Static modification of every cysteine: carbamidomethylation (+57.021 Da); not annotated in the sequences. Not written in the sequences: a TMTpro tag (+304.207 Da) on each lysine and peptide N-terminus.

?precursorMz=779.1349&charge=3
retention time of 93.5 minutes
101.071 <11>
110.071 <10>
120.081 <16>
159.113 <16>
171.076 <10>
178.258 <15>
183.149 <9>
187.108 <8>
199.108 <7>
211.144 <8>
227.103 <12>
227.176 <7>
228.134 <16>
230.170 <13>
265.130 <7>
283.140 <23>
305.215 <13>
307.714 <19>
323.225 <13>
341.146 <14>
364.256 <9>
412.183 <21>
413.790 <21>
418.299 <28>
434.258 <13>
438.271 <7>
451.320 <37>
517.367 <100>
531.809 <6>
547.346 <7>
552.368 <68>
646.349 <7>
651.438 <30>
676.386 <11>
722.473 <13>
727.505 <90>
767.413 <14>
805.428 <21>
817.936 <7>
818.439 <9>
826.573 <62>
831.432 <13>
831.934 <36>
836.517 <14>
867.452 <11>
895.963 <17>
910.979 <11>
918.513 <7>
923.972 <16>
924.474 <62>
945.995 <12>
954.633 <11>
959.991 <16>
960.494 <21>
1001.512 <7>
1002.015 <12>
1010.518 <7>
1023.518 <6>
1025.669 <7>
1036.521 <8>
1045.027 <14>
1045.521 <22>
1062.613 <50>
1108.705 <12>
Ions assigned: 101.071 (imm Q); 120.081 (imm F); 183.149 (int. PL-CO); 199.108 (int. PE-CO); 211.144 (int. PL); 227.103 (int. PE); 228.134 (int. VQ); 305.215 (intact tag); 341.146 (int. PEN); 412.183 (int. PENA); 418.299 (b(1)); 438.271 (int. PLVQ); 451.320 (y(1)); 517.367 (b(2)); 531.809 (y(7)++); 552.368 (y(2)); 651.438 (y(3)); 722.473 (y(4)); 727.505 (b(4)); 826.573 (b(5)); 836.517 (y(5)); 954.633 (b(6)); 1025.669 (b(7)); 1062.613 (y(7)); 1108.705 (b(8)-H2O)
Plausible peptides: {"LVPLVQATFPENAVTK": "confident"}
Elemental formula: C96[13C]14H181N21[15N]4O29
Calculated monoisotopic mass: 2334.3808 Da
Precursor mass error: +0.9 ppm
Explained intensity: 54%
Bonds covered: 12 of 15
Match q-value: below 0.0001
Observed mass: 2334.383 Da
Stretches of unproven order: P3-L4, T8-F9, P10-E11

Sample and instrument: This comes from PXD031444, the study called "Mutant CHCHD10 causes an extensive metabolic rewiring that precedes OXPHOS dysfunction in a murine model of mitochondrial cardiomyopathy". Sample organism: Mus musculus. Recorded for this sample: material: heart. For digestion, trypsin was used. Run on Orbitrap Fusion Lumos, fragmented with HCD.